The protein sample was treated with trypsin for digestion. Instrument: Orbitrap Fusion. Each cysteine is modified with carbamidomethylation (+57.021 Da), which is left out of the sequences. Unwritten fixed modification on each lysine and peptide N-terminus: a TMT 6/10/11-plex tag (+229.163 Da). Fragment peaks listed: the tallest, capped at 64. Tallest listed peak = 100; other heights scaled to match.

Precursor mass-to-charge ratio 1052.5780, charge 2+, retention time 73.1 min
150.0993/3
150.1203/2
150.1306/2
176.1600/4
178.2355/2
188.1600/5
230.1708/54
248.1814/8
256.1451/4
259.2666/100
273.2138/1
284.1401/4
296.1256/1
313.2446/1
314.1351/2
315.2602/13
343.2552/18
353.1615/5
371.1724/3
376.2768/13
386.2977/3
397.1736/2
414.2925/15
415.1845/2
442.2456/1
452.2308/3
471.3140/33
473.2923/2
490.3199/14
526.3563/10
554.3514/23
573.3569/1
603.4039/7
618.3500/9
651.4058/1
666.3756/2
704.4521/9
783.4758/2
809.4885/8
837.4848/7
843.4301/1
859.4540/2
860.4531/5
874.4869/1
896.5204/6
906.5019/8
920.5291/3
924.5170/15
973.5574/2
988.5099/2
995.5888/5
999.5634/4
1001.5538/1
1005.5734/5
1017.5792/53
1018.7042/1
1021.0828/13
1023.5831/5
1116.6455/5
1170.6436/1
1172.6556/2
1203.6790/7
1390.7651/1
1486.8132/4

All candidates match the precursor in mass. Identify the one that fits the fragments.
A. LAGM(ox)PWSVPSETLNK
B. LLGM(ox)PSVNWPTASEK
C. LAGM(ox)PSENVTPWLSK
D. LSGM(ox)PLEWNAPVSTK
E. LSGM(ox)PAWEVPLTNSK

Select A (LAGM(ox)PWSVPSETLNK).

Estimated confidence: 0.99
Fragment assignments: 230.1708 (intact tag); 296.1256 (int. PSE-H2O); 314.1351 (int. PSE); 315.2602 (a1+); 343.2552 (b1+); 353.1615 (int. PWS-H2O); 371.1724 (int. PWS); 376.2768 (y1+); 386.2977 (a2+); 414.2925 (b2+); 415.1845 (int. PSET); 471.3140 (b3+); 473.2923 (y2-NH3+); 490.3199 (y2+); 554.3514 (b4-CH4SO+); 603.4039 (y3+); 618.3500 (b4+); 651.4058 (b5-CH4SO+); 704.4521 (y4+); 837.4848 (b6-CH4SO+); 920.5291 (y6+); 924.5170 (b7-CH4SO+); 988.5099 (b7+); 999.5634 (y7-H2O+); 1017.5792 (y7+); 1023.5831 (b8-CH4SO+); 1116.6455 (y8+); 1203.6790 (y9+); 1486.8132 (y11+)